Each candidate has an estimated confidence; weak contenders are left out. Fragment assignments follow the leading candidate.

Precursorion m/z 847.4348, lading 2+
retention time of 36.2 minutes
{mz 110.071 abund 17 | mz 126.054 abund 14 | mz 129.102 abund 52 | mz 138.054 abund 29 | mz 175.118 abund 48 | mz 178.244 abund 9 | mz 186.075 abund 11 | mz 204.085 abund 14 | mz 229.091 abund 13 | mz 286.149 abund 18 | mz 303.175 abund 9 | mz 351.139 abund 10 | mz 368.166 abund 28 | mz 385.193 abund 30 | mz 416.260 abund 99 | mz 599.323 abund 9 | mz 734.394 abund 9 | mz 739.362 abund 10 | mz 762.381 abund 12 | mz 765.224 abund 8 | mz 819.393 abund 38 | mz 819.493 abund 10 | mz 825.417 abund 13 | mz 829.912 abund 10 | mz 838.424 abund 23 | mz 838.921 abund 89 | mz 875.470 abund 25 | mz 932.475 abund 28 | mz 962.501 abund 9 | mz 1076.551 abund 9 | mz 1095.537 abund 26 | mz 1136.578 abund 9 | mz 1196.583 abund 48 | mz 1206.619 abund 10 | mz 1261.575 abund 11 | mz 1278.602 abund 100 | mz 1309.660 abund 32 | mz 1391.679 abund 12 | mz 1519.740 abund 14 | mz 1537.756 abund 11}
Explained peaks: y1 (175.12), y2 (303.18), y3 (416.26), y7 (819.39), y8 (932.48), y9 (1095.54), y10 (1196.58), y11 (1309.66), b2 (229.09), b3 (385.19), b5 (599.32), b6 (762.38), b7 (875.47), b8 (962.50), b9 (1076.55), b11 (1278.60), b12 (1391.68), b13 (1519.74), y2-NH3 (286.15), b3-NH3 (368.17), b11-NH3 (1261.58), a6 (734.39), precursor-H2O++ (838.42), precursor-NH3++ (838.92)
ID: NNRITYISNSDLQR
Confidence: 0.99
Other candidates: none
Mods: none
Elemental formula: C70H116N24O25
Calculated monoisotopic mass: 1692.8543 Da
Precursor mass error: +0.4 ppm
Share of listed intensity explained: 76%
Cleavages seen: 11 of 13
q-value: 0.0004
Protein match: Toll-like receptor 2 (TLR2, O60603)
Position in protein: 61-74
Taxon: Homo sapiens
Measured neutral mass: 1692.855 Da

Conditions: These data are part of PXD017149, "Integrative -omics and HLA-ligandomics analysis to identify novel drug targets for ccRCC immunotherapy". Origin (species): Homo sapiens. No digest: the peptides were measured without adding a protease. These are HCD spectra acquired on LTQ Orbitrap.